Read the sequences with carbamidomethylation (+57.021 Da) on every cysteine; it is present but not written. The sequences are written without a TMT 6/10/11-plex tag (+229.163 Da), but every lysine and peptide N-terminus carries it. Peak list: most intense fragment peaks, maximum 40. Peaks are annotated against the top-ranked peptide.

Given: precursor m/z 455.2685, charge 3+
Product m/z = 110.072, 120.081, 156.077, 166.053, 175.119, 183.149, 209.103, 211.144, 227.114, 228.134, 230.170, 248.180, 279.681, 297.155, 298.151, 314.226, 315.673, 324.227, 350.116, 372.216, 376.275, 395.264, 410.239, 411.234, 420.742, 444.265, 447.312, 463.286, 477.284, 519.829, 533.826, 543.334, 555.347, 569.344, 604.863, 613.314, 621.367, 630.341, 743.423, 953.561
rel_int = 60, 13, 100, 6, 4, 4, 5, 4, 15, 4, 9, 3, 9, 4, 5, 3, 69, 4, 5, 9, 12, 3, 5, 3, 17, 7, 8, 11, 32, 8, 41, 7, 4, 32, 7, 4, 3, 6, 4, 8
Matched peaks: 156.08 (y1), 227.11 (y2), 298.15 (y3), 411.23 (y4), 621.37 (y6), 630.34 (b3), 315.67 (b3 2+), 743.42 (b4), 372.22 (b4 2+), 420.74 (b5 2+), 953.56 (b6), 477.28 (b6 2+), 533.83 (b7 2+), 569.34 (b8 2+), 604.86 (b9 2+), 209.10 (y2-H2O), 613.31 (b3-NH3), 183.15 (internal-IP-CO), 211.14 (internal-IP), 324.23 (internal-IPL), 395.26 (internal-PLLA), 110.07 (imm(H)), 230.17 (cleaved tag)
What it could be: {"REDIPLLAAH": "secure, 99%"}
Calculated monoisotopic mass: 1362.7822 Da
Mass error: +1.0 ppm
Intensity explained: 80%
Bonds covered: 7 of 9
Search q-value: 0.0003
Organism: Oceanidesulfovibrio marinus
Cleavage: one end was not made by the enzyme
Order not fixed by the main ion series: R1-D3

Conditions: The origin of the sample is Oceanidesulfovibrio marinus. Digestion: trypsin. Tandem mass spectra were obtained on Q Exactive Plus by means of HCD fragmentation.